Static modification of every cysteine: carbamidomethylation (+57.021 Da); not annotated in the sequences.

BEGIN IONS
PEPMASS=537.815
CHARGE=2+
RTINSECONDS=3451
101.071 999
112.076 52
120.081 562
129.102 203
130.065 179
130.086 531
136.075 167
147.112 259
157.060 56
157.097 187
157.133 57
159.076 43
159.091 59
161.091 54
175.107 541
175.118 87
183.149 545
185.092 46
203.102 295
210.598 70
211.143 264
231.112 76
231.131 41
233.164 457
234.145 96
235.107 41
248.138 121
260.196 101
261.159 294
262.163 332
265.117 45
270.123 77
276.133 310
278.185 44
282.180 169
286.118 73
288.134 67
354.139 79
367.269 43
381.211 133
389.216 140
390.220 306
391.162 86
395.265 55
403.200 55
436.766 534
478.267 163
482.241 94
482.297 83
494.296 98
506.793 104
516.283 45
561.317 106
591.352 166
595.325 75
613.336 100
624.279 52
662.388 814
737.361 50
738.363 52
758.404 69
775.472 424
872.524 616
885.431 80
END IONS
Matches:
  TTPLALSMLK 0.99
Chemical formula: C48H87N11O14S | Intensity explained: 42% | Bonds covered: 7 of 9 | From protein: Poly [ADP-ribose] polymerase tankyrase-like (LOC116301320, A0A6P8IH97) | Precursor neutral mass: 1073.615 Da
Identified fragments: 662.388 [y6], 872.524 [y8], 175.107 [a2], 436.766 [y8++], 130.086 [y1-NH3], 775.472 [y7], 203.102 [b2], 147.112 [y1], 129.102 [y1-H2O], 282.180 [internal PLA], 591.352 [y5], 478.267 [y4], 260.196 [y2], 613.336 [internal PLALSM], 482.297 [internal PLALS], 395.265 [internal PLAL], 403.200 [internal ALSM], 185.092 [b2-H2O]

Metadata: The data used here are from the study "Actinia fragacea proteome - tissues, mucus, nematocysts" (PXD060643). Species of origin: Actinia fragacea. Conditions of this sample: material: nematocysts; extract: SDT buffer protein extract, trypsin digest. Digestion: trypsin. MS used: Q Exactive HF.